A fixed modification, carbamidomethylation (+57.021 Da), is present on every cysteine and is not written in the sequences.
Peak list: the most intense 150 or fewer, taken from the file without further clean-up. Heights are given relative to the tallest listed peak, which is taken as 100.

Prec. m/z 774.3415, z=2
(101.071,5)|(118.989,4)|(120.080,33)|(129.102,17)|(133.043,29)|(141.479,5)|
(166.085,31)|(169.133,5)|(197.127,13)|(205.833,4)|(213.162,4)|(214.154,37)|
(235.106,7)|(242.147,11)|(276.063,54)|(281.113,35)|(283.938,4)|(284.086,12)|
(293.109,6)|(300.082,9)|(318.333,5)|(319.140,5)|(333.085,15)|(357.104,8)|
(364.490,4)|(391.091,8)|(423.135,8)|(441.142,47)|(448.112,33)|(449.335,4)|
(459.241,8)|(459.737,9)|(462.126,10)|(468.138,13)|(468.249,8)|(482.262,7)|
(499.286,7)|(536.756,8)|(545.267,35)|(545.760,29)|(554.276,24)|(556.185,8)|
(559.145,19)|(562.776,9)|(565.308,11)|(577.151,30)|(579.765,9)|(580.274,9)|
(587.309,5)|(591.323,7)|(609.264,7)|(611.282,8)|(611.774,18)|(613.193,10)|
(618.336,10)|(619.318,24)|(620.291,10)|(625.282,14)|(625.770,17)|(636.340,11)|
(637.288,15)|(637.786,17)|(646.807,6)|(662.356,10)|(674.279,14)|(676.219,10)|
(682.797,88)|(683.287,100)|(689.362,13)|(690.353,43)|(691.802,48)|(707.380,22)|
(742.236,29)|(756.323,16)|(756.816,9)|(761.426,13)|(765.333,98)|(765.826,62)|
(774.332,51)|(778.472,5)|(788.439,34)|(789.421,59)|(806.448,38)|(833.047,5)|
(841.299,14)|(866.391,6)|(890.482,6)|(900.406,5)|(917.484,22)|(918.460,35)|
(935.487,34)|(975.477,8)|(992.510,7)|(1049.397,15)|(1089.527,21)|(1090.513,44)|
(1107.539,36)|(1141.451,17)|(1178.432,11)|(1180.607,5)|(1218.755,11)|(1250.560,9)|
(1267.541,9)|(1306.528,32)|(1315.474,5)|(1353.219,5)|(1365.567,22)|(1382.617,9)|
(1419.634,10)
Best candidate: QLKEHAVEGDCDF
Estimated confidence: 0.99
Close rivals: none in contention
Chemical formula: C65H98N18O24S; Calculated mass: 1546.6722 Da; Explained intensity: 71%; Protein: Alpha-2-HS-glycoprotein (AHSG, P02765); Residues whose order the peaks leave open: none
Fragment ions: 166.085 (y1), 281.113 (y2), 441.142 (y3), 613.193 (y5), 742.236 (y6), 841.299 (y7), 1049.397 (y9), 1178.432 (y10), 1306.528 (y11), 1419.634 (y12), 242.147 (b2), 499.286 (b4), 636.340 (b5), 707.380 (b6), 806.448 (b7), 935.487 (b8), 468.249 (b8++), 992.510 (b9), 1107.539 (b10), 554.276 (b10++), 691.802 (b12++), 423.135 (y3-H2O), 482.262 (b4-NH3), 618.336 (b5-H2O), 619.318 (b5-NH3), 689.362 (b6-H2O), 690.353 (b6-NH3), 788.439 (b7-H2O), 789.421 (b7-NH3), 917.484 (b8-H2O), 918.460 (b8-NH3), 459.241 (b8-H2O++), 459.737 (b8-NH3++), 975.477 (b9-NH3), 1089.527 (b10-H2O), 1090.513 (b10-NH3), 545.267 (b10-H2O++), 545.760 (b10-NH3++), 1250.560 (b11-NH3), 625.282 (b11-H2O++), 625.770 (b11-NH3++), 1365.567 (b12-NH3), 682.797 (b12-H2O++), 683.287 (b12-NH3++), 101.071 (a1), 214.154 (a2), 765.333 (prec-H2O++), 276.063 (int. DC), 333.085 (int. GDC), 391.091 (int. DCD), 448.112 (int. GDCD), 462.126 (int. EGDC), 120.080 (immonium F), 133.043 (immonium C(cam))

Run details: Organism of origin: Homo sapiens. MS/MS fragmentation: HCD.